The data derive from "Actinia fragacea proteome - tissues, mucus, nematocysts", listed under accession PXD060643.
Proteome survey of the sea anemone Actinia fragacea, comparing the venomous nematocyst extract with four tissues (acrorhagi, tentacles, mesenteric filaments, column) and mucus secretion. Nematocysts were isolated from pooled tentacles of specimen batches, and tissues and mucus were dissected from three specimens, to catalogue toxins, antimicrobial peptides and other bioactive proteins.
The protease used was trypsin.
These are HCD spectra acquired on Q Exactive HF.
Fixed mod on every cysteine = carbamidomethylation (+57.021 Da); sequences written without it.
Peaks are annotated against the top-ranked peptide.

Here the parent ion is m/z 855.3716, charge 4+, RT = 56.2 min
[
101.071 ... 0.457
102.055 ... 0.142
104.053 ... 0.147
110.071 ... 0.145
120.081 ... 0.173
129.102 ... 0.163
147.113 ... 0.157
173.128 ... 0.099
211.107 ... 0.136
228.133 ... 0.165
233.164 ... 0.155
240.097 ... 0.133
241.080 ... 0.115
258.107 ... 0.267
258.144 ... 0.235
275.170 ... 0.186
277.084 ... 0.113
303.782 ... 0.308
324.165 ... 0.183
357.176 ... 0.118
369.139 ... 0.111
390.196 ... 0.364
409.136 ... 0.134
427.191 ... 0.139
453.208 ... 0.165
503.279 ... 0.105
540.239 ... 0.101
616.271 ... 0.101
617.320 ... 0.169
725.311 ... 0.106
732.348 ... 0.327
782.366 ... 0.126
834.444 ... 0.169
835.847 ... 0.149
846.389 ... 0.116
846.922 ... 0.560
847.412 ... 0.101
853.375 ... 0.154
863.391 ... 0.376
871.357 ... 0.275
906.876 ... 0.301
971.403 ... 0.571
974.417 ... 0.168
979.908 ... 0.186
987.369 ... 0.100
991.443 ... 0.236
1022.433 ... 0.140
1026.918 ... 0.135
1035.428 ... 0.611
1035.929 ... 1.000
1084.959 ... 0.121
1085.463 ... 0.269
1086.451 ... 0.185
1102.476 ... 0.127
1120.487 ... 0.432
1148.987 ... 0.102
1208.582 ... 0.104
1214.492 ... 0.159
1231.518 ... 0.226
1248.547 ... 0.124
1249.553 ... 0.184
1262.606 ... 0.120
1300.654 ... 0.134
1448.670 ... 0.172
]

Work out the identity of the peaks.
147.113: y1 +K, 275.170: y2 +Q, 390.196: y3 +D, 503.279: y4 +L, 617.320: y5 +N, 732.348: y6 +D, 863.391: y7 +M, 991.443: y8 +Q, 1120.487: y9 +E, 1248.547: y10 +Q, 324.165: b3 +SVH, 453.208: b4 +E, 540.239: b5 +S, 725.311: b7 +GQ, 853.375: b8 +Q, 427.191: b8 2+, 1214.492: b11 +M(ox)VD, 129.102: y1-H2O, 258.144: y2-NH3, 974.417: y8-NH3, 1102.476: y9-H2O, 1231.518: y10-NH3, 258.107: internal AAD, 357.176: internal VQE, 101.071: immonium Q, 102.055: immonium E, 104.053: immonium M, 110.071: immonium H, 1249.553: y10 iso1

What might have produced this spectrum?
1. SVHESGQQM(ox)VDDGHYAADQVQEQMDNLDQK 0.90

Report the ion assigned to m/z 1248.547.
At m/z 1248.547: y10, corresponding to the last 10 residues (QEQMDNLDQK), charge 1+.

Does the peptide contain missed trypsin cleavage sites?
No site was missed.

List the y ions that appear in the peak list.
y1, y2, y3, y4, y5, y6, y7, y8, y9 and y10.